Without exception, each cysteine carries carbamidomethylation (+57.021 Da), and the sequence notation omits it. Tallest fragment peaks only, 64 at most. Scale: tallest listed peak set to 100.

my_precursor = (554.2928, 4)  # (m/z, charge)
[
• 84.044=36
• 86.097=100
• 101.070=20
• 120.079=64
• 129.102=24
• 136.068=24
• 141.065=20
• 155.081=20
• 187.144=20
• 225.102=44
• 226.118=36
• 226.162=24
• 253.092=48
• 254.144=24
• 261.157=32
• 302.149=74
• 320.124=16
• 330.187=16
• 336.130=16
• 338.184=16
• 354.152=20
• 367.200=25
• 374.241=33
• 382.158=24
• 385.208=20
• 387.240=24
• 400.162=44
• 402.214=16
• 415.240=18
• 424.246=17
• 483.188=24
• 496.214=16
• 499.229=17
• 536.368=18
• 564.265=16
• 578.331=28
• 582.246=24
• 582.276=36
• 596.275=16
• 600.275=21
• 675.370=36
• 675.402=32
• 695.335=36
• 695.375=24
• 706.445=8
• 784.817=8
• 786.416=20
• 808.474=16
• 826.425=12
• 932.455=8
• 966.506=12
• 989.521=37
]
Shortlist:
1. N[Deamidated]HFVTILGTIQGEQPGFINK (0.90)
Modifications: deamidation on N1
Calculated mass: 2213.1481 Da
Mass error: -2.7 ppm
Intensity explained: 58%
Backbone bonds with an ion: 9 of 19
From protein: Outer membrane protein Slp (slp, P37194)
Species: Escherichia coli
Observed mass: 2213.142 Da
Residues whose order the peaks leave open: N1-H2, I6-Q11, G12-Q14, G16-F17, N19-K20
Peaks accounted for:
ion	m/z
imm L/I	86.097
int. PGF	302.149
imm F	120.079
b2	253.092
a2	225.102
b3	400.162
y9	989.521
imm E-H2O	84.044
int. QP	226.118
b5-H2O	582.276
y6	675.370
y3	374.241
y2	261.157
y5	578.331
b3-H2O	382.158
y1-H2O	129.102
b5	600.275
imm Q	101.070
int. PG	155.081
y7-NH3	786.416
b4	499.229
b9-H2O	966.506

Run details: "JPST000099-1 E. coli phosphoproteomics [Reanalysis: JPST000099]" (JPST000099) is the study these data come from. The sample under study is from Escherichia coli. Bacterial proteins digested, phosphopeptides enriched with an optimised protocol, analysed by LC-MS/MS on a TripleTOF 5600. The sample: extract: phosphopeptide enrichment. Proteolysis was carried out with trypsin. What were the spectra measured on? TripleTOF 5600.